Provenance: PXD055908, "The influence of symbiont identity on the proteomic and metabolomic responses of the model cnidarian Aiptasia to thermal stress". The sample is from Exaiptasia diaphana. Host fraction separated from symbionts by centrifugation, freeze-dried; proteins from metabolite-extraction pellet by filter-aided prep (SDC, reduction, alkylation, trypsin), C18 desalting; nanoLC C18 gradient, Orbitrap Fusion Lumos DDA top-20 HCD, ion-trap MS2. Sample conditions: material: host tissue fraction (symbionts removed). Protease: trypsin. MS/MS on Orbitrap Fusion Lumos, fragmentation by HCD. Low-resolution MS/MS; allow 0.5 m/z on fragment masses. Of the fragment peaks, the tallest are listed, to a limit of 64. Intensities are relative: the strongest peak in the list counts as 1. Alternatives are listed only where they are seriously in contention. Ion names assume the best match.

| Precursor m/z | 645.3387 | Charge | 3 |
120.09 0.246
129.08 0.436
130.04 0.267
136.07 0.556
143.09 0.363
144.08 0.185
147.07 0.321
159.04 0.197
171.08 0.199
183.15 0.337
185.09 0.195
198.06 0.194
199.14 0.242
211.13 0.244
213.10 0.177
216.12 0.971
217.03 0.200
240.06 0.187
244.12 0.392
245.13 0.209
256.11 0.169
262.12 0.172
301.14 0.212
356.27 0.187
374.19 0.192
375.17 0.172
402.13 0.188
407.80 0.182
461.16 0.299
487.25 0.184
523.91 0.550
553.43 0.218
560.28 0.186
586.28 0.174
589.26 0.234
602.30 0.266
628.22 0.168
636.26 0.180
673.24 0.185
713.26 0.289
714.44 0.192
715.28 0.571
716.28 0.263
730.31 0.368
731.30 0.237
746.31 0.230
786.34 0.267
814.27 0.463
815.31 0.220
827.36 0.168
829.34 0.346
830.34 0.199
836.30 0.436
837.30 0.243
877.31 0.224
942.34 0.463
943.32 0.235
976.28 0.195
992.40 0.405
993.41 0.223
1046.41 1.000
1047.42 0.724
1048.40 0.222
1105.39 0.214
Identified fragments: 147.07 is y1 | 262.12 is y2 | 602.30 is y5 | 730.31 is y6 | 829.34 is y7 | 992.40 is y8 | 715.28 is b7 | 814.27 is b8 | 407.80 is b8 2+ | 942.34 is b9 | 1105.39 is b10 | 553.43 is b10 2+ | 129.08 is y1-H2O | 713.26 is y6-NH3 | 136.07 is Y immonium | 716.28 is b7 13C | 815.31 is b8 13C | 830.34 is y7 13C | 943.32 is b9 13C | 993.41 is y8 13C
Best hit: DTRPTSGVQYVQQVLDK (0.99)
PTMs: none
Chemical formula: C83H136N24O29
Matched intensity: 34%
Order taken from the database: D1-G7, Q13-L15